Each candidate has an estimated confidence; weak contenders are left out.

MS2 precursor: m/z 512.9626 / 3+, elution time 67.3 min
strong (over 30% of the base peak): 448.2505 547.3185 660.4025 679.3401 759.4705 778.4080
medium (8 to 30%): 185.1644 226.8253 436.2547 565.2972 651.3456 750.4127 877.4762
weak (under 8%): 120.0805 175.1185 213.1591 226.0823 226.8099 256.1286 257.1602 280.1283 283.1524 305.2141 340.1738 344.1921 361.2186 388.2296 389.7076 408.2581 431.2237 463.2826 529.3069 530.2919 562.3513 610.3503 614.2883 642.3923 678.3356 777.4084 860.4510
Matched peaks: y1 +R = 175.1185 | y3 +SV = 361.2186 | y4 +S = 448.2505 | y5 +V = 547.3185 | y6 +I = 660.4025 | y7 +V = 759.4705 | b1 +(tmtpro)-M = 436.2547 | b2 +E = 565.2972 | b3 +N = 679.3401 | b4 +V = 778.4080 | b5 +V = 877.4762 | y2-NH3 = 257.1602 | y3-NH3 = 344.1921 | y4-NH3 = 431.2237 | y5-H2O = 529.3069 | y5-NH3 = 530.2919 | y6-H2O = 642.3923 | b5-NH3 = 860.4510 | a1 = 408.2581 | a3 = 651.3456 | a4 = 750.4127 | int. VI-CO = 185.1644 | int. VI = 213.1591 | tag ion = 305.2141
Potential peptides:
1) (tmtpro)-MENVVIVSSVR, confident, 99%
Mods: a TMTpro tag on the N-terminus
Formula: C60[13C]7H118N16[15N]2O20S
Theoretical neutral mass: 1535.8666 Da
Precursor error: -0.4 ppm
Explained intensity: 90%
Backbone bonds with an ion: 9 of 10
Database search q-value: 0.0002
From protein: Probable acetyl-CoA acetyltransferase (Bd2095, Q6MLB9)
Protein positions: 1-11

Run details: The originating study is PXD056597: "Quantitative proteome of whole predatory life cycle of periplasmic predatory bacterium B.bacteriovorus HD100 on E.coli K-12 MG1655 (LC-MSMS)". Biological source: Bdellovibrio bacteriovorus HD100. The peptides result from digestion with trypsin. Spectra from Orbitrap Fusion Lumos.